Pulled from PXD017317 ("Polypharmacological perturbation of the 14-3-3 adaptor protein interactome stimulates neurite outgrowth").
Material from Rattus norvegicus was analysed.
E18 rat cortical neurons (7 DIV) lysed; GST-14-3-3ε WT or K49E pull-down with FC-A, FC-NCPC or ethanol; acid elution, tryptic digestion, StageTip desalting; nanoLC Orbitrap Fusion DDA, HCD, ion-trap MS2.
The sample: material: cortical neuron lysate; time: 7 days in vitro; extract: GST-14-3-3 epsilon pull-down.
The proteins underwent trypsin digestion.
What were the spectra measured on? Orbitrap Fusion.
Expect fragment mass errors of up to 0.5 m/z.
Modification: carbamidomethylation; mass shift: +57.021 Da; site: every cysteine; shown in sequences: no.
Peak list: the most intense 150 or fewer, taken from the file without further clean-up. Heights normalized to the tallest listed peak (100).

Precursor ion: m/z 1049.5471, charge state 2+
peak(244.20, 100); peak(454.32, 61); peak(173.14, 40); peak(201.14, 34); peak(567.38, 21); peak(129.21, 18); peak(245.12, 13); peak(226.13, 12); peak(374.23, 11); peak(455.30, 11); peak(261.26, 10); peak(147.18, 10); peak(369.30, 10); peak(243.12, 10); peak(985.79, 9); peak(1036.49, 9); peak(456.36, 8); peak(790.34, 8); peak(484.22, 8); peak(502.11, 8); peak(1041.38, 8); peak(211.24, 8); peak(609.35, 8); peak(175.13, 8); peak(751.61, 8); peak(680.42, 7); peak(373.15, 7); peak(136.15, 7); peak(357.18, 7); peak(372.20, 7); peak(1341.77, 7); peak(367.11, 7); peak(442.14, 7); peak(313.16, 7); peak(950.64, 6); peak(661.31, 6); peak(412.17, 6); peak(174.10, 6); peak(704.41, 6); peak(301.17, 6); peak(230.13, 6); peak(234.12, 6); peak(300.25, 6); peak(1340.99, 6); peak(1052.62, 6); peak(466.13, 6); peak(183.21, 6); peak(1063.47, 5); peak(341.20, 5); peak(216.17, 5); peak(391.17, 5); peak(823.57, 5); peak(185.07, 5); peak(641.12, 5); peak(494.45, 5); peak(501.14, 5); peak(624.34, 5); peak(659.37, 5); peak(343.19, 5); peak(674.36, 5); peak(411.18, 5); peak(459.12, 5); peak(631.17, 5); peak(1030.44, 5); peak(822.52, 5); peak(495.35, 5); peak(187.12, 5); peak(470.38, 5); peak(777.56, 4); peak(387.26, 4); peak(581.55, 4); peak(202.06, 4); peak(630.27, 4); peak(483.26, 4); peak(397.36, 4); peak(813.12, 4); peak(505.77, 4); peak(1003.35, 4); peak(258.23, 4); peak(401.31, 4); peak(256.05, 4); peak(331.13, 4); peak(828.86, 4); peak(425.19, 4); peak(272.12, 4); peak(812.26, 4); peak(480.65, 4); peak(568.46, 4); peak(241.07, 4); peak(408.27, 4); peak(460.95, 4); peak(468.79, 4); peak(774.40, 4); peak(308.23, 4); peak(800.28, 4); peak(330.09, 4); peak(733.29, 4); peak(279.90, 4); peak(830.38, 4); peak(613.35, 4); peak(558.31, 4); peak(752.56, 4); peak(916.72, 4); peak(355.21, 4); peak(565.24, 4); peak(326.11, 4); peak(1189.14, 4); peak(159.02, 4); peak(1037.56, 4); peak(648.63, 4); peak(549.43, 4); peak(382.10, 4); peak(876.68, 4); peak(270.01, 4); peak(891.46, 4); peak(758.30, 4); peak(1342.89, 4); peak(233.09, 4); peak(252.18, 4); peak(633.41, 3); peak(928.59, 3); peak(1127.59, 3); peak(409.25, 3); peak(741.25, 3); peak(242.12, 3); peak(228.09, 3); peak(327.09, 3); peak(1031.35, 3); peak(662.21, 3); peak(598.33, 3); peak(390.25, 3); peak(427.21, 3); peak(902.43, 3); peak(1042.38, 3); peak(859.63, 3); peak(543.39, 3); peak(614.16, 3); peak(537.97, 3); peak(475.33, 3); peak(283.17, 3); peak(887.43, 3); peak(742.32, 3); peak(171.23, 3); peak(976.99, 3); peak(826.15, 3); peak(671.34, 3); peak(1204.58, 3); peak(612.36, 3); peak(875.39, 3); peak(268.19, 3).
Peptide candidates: {"TVVSNQECETQAALLPLPK": "99%"}
Formula: C90H152N24O31S; Monoisotopic mass: 2097.0776 Da; Explained intensity: 41%; Bond coverage: 13 of 18; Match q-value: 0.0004; Protein match: protein-serine/threonine phosphatase (Ssh2, A0ABK0L091)
Fragment annotation: 147.18 y(1), 244.20 y(2), 357.18 y(3), 454.32 y(4), 567.38 y(5), 680.42 y(6), 751.61 y(7), 822.52 y(8), 950.64 y(9), 201.14 b(2), 300.25 b(3), 387.26 b(4), 758.30 b(7), 129.21 y(1)-18, 226.13 y(2)-18, 549.43 y(5)-18, 790.34 y(14)-18^2+, 183.21 b(2)-18, 369.30 b(4)-18, 483.26 b(5)-18, 484.22 b(5)-17, 612.36 b(6)-17, 1030.44 b(9)-17, 173.14 a(2), 455.30 y(4) isotope, 568.46 y(5) isotope, 752.56 y(7) isotope, 1031.35 b(9)-17 isotope